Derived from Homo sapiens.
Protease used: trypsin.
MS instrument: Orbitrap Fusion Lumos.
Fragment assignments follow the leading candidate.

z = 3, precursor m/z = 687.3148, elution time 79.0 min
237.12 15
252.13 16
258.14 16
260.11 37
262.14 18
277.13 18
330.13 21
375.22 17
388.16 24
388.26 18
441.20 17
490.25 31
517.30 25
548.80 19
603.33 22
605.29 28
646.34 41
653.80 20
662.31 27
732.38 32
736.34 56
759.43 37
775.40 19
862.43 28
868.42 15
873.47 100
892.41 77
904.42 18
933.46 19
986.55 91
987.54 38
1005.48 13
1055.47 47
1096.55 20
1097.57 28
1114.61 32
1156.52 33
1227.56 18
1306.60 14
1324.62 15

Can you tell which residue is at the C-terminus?
Lysine, K.

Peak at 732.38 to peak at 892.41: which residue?
The match is cysteine (C) with carbamidomethylation: gap 160.03, residue mass 160.03.

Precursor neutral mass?
2058.923 Da, obtained as 3 × (m/z − 1.00728).

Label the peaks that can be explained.
262.14 [y2]; 330.13 [internal DDV]; 375.22 [y3]; 490.25 [y4]; 603.33 [y5]; 605.29 [b5]; 653.80 [y11-H2O²⁺]; 732.38 [y6]; 736.34 [b6]; 892.41 [y7]; 904.42 [b8]; 1005.48 [b9]; 1055.47 [y8]; 1156.52 [y9]; 1227.56 [y10]; 1306.60 [y11-H2O]; 1324.62 [y11]

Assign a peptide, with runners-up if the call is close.
FKDDVMPATYC(cam)EIDLDK
How sure: 0.99
Probably co-isolated: AGMQLNLEELQK (2+, m/z 687.36): 260.11 [b3]; 388.16 [b4]; 388.26 [y3]; 517.30 [y4]; 646.34 [y5]; 759.43 [y6]; 873.47 [y7]; 986.55 [y8]; 1114.61 [y9]